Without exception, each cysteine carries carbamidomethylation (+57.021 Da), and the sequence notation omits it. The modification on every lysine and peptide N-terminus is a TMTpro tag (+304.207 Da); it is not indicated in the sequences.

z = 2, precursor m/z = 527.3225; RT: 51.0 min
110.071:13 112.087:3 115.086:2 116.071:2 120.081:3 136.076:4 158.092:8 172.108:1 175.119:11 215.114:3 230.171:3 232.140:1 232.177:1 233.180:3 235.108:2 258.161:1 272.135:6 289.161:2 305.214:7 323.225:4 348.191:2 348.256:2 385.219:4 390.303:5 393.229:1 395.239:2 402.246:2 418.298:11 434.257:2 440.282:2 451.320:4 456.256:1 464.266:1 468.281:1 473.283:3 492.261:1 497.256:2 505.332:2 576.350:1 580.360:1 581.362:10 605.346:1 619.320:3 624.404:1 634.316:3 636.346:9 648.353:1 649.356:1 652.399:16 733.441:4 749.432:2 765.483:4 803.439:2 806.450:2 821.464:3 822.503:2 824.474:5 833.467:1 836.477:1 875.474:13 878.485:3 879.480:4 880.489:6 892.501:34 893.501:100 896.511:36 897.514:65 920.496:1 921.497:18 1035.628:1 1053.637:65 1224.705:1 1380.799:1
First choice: IYALGGR
ID confidence: 90%
Close rivals: LYAIGGR - 10%
The I/L forms fit the peaks equally well.
Modifications: only the fixed ones
Theoretical neutral mass: 1052.6303 Da
Error: +0.1 ppm
Intensity explained: 33%
Observed mass: 1052.630 Da
Annotation (top candidate): [(112.087, "immonium R-NH3"), (136.076, "immonium Y"), (158.092, "y1-NH3"), (175.119, "y1"), (215.114, "y2-NH3"), (232.140, "y2"), (272.135, "y3-NH3"), (289.161, "y3"), (305.214, "intact tag"), (385.219, "y4-NH3"), (390.303, "a1"), (402.246, "y4"), (418.298, "b1"), (456.256, "y5-NH3"), (473.283, "y5"), (581.362, "b2"), (619.320, "y6-NH3"), (624.404, "a3"), (636.346, "y6"), (652.399, "b3"), (765.483, "b4"), (822.503, "b5"), (1053.637, "precursor")]

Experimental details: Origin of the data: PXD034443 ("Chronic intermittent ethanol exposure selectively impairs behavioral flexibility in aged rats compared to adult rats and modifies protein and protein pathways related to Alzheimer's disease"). The origin of the sample is Rattus norvegicus. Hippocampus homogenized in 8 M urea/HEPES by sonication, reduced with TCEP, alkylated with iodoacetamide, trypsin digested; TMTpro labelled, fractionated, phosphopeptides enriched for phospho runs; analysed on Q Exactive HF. Sample conditions: material: hippocampus; time: aged (70 weeks old at start); tmt mix: ethanol gavage and water gavage rats; fraction: 15. Proteolysis: trypsin. Acquired on Q Exactive HF.